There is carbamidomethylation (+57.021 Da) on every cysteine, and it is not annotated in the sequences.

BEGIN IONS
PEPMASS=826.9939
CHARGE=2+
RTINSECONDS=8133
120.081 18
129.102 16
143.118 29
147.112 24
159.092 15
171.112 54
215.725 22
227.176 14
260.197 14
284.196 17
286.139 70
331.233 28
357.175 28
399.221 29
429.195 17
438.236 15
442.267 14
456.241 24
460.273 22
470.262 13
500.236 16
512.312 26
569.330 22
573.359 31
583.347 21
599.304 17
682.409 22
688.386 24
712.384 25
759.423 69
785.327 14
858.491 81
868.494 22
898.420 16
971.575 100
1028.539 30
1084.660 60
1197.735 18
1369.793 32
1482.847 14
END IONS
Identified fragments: 971.575 -> y9, 858.491 -> y8, 286.139 -> int. LGD, 759.423 -> y7, 1084.660 -> y10, 171.112 -> b2, 1369.793 -> y13, 573.359 -> y5, 143.118 -> a2, 399.221 -> int. LGDL, 357.175 -> int. ALGD, 331.233 -> y3, 147.112 -> y1, 688.386 -> y6, 456.241 -> b5, 569.330 -> b6, 460.273 -> y4, 682.409 -> b7, 1197.735 -> y11, 284.196 -> b3, 429.195 -> int. ADLE, 129.102 -> y1-H2O, 438.236 -> b5-H2O, 260.197 -> y2, 442.267 -> y4-H2O, 227.176 -> int. LL
Rank 1: VALGDLLLVADLEAIK
Match confidence: 99%
Mods: none; Theoretical neutral mass: 1651.9760 Da; Share of listed intensity explained: 76%; Cleavages seen: 13 of 15; Measured neutral mass: 1651.973 Da; Stretches of unproven order: V1-A2, G4-D5

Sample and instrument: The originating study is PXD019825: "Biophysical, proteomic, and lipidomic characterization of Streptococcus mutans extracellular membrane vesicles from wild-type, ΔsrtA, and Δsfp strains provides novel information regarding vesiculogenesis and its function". Source organism: Streptococcus mutans serotype C. Recorded for this sample: material: cytoplasmic membrane; medium: Terleckyj defined medium; genotype: srtA deletion. Proteins were cut into peptides with trypsin. Acquired on Q Exactive HF.